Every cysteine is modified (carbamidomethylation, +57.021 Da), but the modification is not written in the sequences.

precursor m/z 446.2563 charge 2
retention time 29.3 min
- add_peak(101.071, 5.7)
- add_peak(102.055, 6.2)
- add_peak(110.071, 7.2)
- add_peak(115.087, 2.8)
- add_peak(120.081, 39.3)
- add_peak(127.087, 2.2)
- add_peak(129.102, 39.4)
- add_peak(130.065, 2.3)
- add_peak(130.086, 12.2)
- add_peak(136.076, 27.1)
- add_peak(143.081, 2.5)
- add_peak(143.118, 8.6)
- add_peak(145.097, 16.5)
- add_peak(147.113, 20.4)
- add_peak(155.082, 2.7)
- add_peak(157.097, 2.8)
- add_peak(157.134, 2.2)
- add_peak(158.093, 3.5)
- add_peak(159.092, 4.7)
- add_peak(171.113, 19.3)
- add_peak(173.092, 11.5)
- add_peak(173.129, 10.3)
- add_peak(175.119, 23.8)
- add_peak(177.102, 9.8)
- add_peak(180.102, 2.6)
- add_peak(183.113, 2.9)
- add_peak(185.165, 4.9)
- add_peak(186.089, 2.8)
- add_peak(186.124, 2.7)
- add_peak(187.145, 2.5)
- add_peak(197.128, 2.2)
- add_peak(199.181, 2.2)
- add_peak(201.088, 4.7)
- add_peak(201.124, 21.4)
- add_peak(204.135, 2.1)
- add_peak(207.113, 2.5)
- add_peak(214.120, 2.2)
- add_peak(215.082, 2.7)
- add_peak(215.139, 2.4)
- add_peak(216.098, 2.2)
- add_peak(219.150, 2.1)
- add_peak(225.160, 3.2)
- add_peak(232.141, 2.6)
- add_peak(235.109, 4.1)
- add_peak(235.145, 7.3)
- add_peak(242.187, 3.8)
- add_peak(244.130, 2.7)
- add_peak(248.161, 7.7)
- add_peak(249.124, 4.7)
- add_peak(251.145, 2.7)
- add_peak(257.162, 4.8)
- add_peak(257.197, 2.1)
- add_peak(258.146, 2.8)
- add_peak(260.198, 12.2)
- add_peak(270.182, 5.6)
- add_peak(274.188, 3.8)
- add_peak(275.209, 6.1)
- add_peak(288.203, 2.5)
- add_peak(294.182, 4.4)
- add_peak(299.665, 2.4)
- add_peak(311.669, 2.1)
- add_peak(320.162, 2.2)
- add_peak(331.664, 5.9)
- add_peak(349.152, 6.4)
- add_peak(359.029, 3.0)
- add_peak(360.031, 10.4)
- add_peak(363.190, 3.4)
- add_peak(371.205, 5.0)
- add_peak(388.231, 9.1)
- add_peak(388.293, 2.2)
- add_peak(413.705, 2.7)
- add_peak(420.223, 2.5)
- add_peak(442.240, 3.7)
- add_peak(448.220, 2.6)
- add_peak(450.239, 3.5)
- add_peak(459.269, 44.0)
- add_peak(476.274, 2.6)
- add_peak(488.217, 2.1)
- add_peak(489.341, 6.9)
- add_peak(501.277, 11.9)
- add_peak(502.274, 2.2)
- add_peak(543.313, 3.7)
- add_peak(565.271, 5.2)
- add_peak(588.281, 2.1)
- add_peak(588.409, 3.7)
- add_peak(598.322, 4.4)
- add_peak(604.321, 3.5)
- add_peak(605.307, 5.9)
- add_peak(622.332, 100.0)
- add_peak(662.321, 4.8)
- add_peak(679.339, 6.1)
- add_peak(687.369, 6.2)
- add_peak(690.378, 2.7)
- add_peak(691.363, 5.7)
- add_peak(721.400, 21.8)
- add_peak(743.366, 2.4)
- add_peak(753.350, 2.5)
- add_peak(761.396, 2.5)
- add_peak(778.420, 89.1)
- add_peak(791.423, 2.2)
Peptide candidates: {"LGVYANVR": "very strong"}
Chemical formula: C40H66N12O11
Monoisotopic mass: 890.4974 Da
Precursor mass error: +0.7 ppm
Bonds covered: 7 of 7
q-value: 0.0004
Observed mass: 890.498 Da
Residues whose order the peaks leave open: none
Annotation: GV-CO internal (129.102), immonium Y (136.076), a2 (143.118), GV internal (157.097), y1-NH3 (158.093), b2 (171.113), y1 (175.119), AN internal (186.089), NV-CO internal (186.124), YA-CO internal (207.113), NV internal (214.120), YA internal (235.109), a3 (242.187), y2-NH3 (257.162), b3 (270.182), y2 (274.188), y5 2+ (311.669), GVY internal (320.162), YAN internal (349.152), y3-NH3 (371.205), y3 (388.231), y4-NH3 (442.240), VYAN internal (448.220), y4 (459.269), y5-NH3 (605.307), y5 (622.332), y6 (721.400), y7-NH3 (761.396), y7 (778.420)

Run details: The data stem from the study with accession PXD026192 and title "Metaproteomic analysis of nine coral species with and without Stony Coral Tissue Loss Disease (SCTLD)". Sample conditions: organism: Meandrina meandrites; material: coral nubbin (tissue with skeleton). Digestion: trypsin. The mass spectrometer was Orbitrap Fusion Lumos.